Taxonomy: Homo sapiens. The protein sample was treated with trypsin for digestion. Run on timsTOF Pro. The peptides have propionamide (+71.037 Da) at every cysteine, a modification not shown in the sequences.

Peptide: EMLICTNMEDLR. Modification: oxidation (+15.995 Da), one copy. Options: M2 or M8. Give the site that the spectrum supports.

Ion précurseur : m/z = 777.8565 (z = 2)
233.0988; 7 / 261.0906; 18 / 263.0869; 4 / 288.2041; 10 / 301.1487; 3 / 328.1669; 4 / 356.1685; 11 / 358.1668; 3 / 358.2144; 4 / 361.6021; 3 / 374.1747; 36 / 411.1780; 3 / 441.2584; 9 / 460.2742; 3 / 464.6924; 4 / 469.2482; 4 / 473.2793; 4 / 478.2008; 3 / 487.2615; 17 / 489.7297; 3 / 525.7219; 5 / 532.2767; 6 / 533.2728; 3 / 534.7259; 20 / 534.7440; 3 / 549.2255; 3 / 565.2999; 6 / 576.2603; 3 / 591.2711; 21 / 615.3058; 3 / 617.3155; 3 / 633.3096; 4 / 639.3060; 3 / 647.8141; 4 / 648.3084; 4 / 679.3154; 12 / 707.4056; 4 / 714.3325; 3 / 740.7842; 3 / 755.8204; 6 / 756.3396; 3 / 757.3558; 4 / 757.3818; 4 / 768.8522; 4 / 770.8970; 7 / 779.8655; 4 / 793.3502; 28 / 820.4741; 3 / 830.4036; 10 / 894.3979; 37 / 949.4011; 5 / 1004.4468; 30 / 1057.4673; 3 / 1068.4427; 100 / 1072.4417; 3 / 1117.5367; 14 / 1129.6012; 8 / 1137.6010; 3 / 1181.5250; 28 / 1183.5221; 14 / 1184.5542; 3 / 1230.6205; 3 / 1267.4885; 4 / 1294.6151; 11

The modified residue is M8: EMLICTNM[+15.9949]EDLR. M8 fits b3 at 374.1747, y7 at 894.3979 and y8 at 1068.4427; the alternative, M2, fails to.

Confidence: near certain, 99%
Matched peaks: 233.0988 = a2 | 261.0906 = b2 | 288.2041 = y2 | 356.1685 = b3-H2O | 358.2144 = internal MLI | 374.1747 = b3 | 469.2482 = b4-H2O | 487.2615 = b4 | 525.7219 = y8-H2O^2+ | 532.2767 = y4 | 534.7259 = y8^2+ | 591.2711 = y9^2+ | 615.3058 = y5-CH4SO | 639.3060 = y10-NH3^2+ | 647.8141 = y10^2+ | 679.3154 = y5 | 768.8522 = prec-H2O^2+ | 793.3502 = y6 | 830.4036 = y7-CH4SO | 894.3979 = y7 | 1004.4468 = y8-CH4SO | 1068.4427 = y8 | 1117.5367 = y9-CH4SO | 1181.5250 = y9 | 1230.6205 = y10-CH4SO | 1267.4885 = b10 | 1294.6151 = y10